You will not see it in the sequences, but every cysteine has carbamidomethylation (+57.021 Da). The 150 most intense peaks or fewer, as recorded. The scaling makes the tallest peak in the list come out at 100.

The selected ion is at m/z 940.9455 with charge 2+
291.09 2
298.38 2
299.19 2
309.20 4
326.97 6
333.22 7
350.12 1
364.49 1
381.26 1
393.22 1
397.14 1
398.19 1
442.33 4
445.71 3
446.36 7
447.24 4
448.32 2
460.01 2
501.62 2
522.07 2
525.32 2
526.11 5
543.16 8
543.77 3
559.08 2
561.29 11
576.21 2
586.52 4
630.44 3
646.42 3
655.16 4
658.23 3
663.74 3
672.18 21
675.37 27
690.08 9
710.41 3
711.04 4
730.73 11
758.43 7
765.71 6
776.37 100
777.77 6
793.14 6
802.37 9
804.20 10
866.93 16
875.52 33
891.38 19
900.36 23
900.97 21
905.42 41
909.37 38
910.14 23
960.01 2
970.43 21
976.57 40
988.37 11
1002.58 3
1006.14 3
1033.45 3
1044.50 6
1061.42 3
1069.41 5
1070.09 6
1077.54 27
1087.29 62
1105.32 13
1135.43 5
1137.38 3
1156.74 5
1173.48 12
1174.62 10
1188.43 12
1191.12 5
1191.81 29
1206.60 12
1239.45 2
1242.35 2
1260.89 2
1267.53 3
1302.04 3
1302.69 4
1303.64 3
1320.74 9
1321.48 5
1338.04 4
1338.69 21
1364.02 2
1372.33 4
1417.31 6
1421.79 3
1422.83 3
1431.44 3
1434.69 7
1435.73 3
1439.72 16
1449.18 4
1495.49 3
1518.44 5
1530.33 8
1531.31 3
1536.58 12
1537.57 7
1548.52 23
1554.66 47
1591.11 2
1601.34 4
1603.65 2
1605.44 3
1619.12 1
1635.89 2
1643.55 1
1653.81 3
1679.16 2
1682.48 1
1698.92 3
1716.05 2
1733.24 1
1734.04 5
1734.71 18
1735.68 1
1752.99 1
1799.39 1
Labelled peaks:
y3: 333.22
y4: 446.36
y5: 561.29
y6: 675.37
y7: 776.37
y8: 875.52
y9: 976.57
y10: 1077.54
y11: 1191.81
y12: 1338.69
y13: 1439.72
y14: 1554.66
y15: 1653.81
b4: 442.33
b5: 543.16
b6: 690.08
b7: 804.20
b8: 905.42
b10: 1105.32
b11: 1206.60
b14: 1548.52
b16: 1734.71
y6-NH3: 658.23
y7-H2O: 758.43
y11-H2O: 1173.48
y13-H2O: 1421.79
b3-H2O: 309.20
b5-H2O: 525.32
b5-NH3: 526.11
b6-H2O: 672.18
b9-H2O: 988.37
b11-H2O: 1188.43
b12-H2O: 1302.69
a3: 299.19
b12 or y12-H2O: 1320.74
y11-H2O M+1: 1174.62
b16 M+1: 1735.68
Candidates:
1) (+26.02)-NSVDTFNTTVTNDLGEK	90%
Mods: an acetaldehyde adduct on the N-terminus | Calculated monoisotopic mass: 1879.8800 Da | Precursor error: -1.9 ppm | Intensity explained: 55% | Backbone bonds with an ion: 14 of 16 | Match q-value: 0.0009 | From protein: Methyl-accepting chemotaxis protein McpB (mcpB, P39215) | Location: 54-70 | Organism: Bacillus subtilis | Measured neutral mass: 1879.876 Da

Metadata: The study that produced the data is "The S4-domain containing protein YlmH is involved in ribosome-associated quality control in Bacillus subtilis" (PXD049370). Derived from Bacillus subtilis subsp. subtilis str. 168. Sample conditions: strain: 168; material: cells; medium: LB; extract: anti-FLAG affinity pull-down, in-gel tryptic digest. Protease used: trypsin. Run on Q Exactive Plus. Fragment masses are of low resolution, good to about 0.5 m/z.